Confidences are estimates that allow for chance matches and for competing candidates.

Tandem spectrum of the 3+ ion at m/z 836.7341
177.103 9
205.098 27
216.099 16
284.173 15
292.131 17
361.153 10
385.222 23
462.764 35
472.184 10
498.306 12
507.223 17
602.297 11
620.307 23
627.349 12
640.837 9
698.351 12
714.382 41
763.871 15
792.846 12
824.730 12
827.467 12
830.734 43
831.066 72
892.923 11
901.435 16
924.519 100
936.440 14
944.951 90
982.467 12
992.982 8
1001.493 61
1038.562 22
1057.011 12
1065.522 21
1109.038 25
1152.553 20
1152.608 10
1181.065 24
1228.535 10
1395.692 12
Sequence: FGSSQLSQFMDQNNPLSEITHK [99%]
Mods: none
Molecular formula: C108H166N30O37S
Calculated monoisotopic mass: 2507.1751 Da
Bond coverage: 19 of 21
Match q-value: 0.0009
Source protein: DNA-directed RNA polymerase subunit beta (rpoB, P0A8V4)
Position in protein: 506-527
Precursor neutral mass: 2507.180 Da
Residues the ladder does not order: Q8-F9, H21-K22
Peak annotations: {"177.10": "a2+", "205.10": "b2+", "216.10": "int. SQ", "284.17": "y2+", "292.13": "b3+", "361.15": "b4-H2O+", "385.22": "y3+", "462.76": "y8++", "472.18": "int. DQNN", "498.31": "y4+", "507.22": "b5+", "602.30": "b6-H2O+", "620.31": "b6+", "627.35": "y5+", "640.84": "y11++", "698.35": "y12++", "714.38": "y6+", "763.87": "y13++", "827.47": "y7+", "830.73": "p-H2O+++", "831.07": "p-NH3+++", "892.92": "y15-NH3++", "901.44": "y15++", "924.52": "y8+", "936.44": "y16-NH3++", "944.95": "y16++", "982.47": "b9+", "992.98": "y17-NH3++", "1001.49": "y17++", "1038.56": "y9+", "1057.01": "y18-NH3++", "1065.52": "y18++", "1109.04": "y19++", "1152.55": "y20++", "1152.61": "y10+", "1181.07": "y21++", "1228.54": "b11+", "1395.69": "y12+"}

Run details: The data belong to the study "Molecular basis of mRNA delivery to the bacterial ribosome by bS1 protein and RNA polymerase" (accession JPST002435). This sample is of Escherichia coli origin. The sample: fraction: peptide SEC fraction 7. Proteolysis was carried out with trypsin. MS instrument: Orbitrap Fusion Lumos | fragmentation: HCD.